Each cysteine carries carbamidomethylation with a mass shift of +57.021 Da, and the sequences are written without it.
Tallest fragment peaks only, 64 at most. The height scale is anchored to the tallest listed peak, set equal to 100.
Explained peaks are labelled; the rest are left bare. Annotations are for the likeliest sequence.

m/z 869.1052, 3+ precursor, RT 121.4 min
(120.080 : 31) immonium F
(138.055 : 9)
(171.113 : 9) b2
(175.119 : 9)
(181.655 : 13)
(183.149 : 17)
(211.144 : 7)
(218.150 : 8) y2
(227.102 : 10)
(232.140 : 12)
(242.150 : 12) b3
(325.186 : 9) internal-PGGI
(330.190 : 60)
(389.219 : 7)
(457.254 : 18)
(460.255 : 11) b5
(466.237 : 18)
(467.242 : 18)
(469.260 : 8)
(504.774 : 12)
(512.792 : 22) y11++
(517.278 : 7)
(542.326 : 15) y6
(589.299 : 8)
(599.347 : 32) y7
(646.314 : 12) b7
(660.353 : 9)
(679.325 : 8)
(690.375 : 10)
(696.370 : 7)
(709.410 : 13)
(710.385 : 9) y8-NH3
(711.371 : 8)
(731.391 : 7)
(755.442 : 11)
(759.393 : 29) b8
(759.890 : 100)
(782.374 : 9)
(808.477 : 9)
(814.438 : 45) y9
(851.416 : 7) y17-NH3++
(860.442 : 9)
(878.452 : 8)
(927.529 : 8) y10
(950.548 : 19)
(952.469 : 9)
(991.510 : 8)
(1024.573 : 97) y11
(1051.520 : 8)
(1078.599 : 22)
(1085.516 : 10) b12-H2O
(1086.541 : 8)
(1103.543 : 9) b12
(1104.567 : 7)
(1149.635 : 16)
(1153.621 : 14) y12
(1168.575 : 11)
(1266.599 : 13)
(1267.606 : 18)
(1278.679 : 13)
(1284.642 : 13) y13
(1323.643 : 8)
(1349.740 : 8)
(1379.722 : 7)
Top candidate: VAAAFADIAGSEFAMEPISQGPGGIAK
Probability correct: 0.99
Molecular formula: C116H181N29O37S; Theoretical neutral mass: 2604.2894 Da; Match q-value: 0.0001; Protein match: Conserved protein (Rv1780, O53931); Organism: Mycobacterium tuberculosis; Observed mass: 2604.294 Da; Order taken from the database: V1-A2, A4-F5, A6-D7, A9-E12, F13-A14, S19-Q20, P22-I25, A26-K27

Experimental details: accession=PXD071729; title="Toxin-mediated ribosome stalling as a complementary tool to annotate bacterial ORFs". Source organism: Mycobacterium tuberculosis H37Rv. Cleaved with trypsin. Data acquired on Orbitrap Eclipse.